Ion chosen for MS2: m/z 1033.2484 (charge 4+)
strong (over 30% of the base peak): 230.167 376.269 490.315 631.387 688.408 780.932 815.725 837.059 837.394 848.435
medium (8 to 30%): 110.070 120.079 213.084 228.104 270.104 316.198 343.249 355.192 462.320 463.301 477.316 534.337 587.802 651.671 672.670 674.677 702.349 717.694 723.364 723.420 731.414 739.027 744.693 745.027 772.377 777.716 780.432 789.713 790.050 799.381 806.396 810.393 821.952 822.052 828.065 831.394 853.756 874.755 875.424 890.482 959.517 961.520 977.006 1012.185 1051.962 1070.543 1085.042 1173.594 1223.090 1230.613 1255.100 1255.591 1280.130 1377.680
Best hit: [TMT6plex]-LFPSGLDQK[TMT6plex]DM[Oxidation]HGDSEYNIMFGPDIC[Carbamidomethyl]GPGTK[TMT6plex], probability 80% or [TMT6plex]-LFPSGLDQK[TMT6plex]DMHGDSEYNIM[Oxidation]FGPDIC[Carbamidomethyl]GPGTK[TMT6plex], probability 20%
The site of the modification is ambiguous.
Species: Mus musculus
Peak annotations under the best match:
110.070  imm. H
120.079  imm. F
213.084  int. PD
230.167  intact tag
270.104  int. GPD
316.198  y4 2+
343.249  b1
355.192  int. PSGL
376.269  y1
462.320  a2
477.316  y2
490.315  b2
534.337  y3
631.387  y4
672.670  b14 3+
688.408  y5
731.414  b5
744.693  b16 3+
745.027  b16 3+ 13C
780.432  b10 2+
780.932  b10 2+ 13C
837.059  b18 3+
837.394  b18 3+ 13C
848.435  y6
874.755  b19 3+
959.517  b7
961.520  y7
1173.594  y9
1230.613  y10
1377.680  y11

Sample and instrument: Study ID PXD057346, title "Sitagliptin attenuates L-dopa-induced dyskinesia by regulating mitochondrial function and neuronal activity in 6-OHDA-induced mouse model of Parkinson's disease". The sample was obtained from Mus musculus. Conditions of this sample: run type: fraction series; material: striatum; mixed conditions: vehicle + L-dopa and sitagliptin + L-dopa; fraction: fraction 09. Proteolytic enzyme: trypsin. Fragmentation by HCD; spectra measured on Orbitrap Exploris 240.